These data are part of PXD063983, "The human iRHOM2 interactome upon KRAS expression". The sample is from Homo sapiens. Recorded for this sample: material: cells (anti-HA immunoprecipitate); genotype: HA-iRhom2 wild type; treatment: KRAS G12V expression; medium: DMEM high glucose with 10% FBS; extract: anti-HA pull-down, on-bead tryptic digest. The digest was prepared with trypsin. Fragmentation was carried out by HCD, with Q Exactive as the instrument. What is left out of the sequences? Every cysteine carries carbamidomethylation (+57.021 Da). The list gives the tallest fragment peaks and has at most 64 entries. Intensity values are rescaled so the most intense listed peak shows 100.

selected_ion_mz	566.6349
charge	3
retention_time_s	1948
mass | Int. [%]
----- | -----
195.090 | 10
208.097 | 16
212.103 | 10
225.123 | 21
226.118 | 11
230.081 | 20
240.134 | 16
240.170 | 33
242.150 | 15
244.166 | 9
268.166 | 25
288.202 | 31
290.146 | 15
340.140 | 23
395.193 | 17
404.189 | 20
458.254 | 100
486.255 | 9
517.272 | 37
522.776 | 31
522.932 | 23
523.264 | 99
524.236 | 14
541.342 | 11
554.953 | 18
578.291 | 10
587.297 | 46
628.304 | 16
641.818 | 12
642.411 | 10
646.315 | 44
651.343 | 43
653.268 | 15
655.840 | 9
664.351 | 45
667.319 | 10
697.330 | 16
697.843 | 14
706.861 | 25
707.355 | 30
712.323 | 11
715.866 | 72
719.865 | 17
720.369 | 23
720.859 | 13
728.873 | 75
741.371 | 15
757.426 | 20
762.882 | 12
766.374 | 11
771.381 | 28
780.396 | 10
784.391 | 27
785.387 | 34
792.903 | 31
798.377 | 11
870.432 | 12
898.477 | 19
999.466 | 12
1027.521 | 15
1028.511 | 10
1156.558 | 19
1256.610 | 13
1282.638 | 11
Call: unassigned
Precursor neutral mass: 1696.883 Da